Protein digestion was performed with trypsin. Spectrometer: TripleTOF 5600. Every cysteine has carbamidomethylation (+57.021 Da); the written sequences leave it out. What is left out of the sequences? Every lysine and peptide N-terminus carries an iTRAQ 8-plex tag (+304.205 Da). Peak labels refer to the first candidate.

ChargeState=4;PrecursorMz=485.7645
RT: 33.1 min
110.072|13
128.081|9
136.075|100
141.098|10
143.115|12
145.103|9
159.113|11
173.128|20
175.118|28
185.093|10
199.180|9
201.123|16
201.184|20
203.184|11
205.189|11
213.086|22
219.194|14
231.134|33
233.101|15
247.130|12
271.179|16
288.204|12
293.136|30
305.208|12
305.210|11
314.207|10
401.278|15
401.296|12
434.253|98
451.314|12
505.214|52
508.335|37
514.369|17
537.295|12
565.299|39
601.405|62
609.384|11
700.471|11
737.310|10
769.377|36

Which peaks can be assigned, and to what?
y1: 451.314
y2: 508.335
y3: 609.384
b1: 434.253
b2: 565.299
b4: 769.377
a2: 537.295
imm Y: 136.075
intact tag: 305.210

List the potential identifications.
1. EMFGLYGQTTGK (prob. 99%)

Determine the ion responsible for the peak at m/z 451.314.
That peak, m/z 451.314, is y1: the last residue (K), charge 1+.

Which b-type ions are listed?
b1, b2 and b4.